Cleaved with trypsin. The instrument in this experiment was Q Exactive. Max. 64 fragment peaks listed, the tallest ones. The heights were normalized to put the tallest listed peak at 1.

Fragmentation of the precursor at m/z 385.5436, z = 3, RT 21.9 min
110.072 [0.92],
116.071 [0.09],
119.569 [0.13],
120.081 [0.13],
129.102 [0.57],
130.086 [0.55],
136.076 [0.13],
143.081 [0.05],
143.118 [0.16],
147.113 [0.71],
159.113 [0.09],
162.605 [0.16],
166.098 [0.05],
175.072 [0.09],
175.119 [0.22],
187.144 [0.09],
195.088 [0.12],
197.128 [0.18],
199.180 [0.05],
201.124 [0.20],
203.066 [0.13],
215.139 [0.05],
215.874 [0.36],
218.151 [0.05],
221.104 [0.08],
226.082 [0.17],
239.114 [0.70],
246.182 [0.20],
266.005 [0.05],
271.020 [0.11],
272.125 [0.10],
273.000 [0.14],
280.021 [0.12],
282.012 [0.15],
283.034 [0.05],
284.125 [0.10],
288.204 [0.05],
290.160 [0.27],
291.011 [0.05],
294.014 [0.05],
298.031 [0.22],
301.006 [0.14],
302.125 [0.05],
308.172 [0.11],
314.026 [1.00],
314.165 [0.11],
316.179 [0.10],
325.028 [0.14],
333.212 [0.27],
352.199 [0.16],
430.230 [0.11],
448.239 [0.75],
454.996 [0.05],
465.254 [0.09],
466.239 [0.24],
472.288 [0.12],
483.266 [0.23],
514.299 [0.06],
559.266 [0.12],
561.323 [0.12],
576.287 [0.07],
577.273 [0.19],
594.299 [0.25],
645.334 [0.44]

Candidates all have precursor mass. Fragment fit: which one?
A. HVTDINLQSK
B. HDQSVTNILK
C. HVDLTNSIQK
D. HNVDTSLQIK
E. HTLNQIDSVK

HTLNQIDSVK, listed as E.

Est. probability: 99%
Peak labels: imm. H = 110.07, y1-H2O = 129.10, y1-NH3 = 130.09, y1 = 147.11, int DS-CO = 175.07, int TL-CO = 187.14, int TL-H2O = 197.13, int DS = 203.07, int TL = 215.14, b2-H2O = 221.10, b2 = 239.11, y2 = 246.18, y3 = 333.21, b3 = 352.20, y4-H2O = 430.23, y4 = 448.24, b4 = 466.24, y5 = 561.32, b5-H2O = 576.29, b5-NH3 = 577.27, b5 = 594.30